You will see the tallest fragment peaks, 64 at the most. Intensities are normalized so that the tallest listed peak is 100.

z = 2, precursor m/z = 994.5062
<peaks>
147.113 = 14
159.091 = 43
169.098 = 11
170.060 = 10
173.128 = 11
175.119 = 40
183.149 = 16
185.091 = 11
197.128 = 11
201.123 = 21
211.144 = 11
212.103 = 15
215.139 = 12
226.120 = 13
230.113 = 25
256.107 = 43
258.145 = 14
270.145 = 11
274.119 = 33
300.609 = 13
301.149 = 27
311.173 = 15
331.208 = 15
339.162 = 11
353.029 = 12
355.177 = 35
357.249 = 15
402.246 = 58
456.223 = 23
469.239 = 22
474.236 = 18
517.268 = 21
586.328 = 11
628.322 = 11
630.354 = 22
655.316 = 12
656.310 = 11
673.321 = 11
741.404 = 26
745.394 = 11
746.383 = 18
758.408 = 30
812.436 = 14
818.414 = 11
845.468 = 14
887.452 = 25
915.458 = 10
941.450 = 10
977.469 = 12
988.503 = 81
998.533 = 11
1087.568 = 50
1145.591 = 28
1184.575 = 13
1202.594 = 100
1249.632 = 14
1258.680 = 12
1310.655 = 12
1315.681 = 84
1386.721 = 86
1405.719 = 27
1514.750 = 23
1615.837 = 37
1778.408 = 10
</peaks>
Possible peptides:
#1 WSVTQALDVTEQLDAGVR - secure, 99%
Modifications: none; Molecular formula: C86H138N24O30; Monoisotopic mass: 1987.0011 Da; Share of listed intensity explained: 66%; Bonds covered: 15 of 17; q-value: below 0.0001; From protein: PI-PLC X domain-containing protein 1 (PLCXD1, Q9NUJ7); Location: 84-101
Annotated peaks: [(1202.594, "y11"), (1386.721, "y13"), (1315.681, "y12"), (988.503, "y9"), (402.246, "y4"), (1087.568, "y10"), (159.091, "imm. W"), (256.107, "b2-H2O"), (175.119, "y1"), (1615.837, "y15"), (355.177, "b3-H2O"), (274.119, "b2"), (758.408, "y7"), (301.149, "int TQA"), (230.113, "int TQ"), (887.452, "y8"), (456.223, "b4-H2O"), (630.354, "y6"), (201.123, "int VT"), (517.268, "y5"), (474.236, "b4"), (331.208, "y3"), (212.103, "int TQ-H2O"), (1184.575, "y11-H2O"), (655.316, "b6-H2O"), (673.321, "b6"), (173.128, "int VT-CO"), (656.310, "b6-NH3")]

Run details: The sample derives from Homo sapiens. Proteolysis was carried out with trypsin. Note that the data were acquired on Q Exactive HF-X with HCD fragmentation.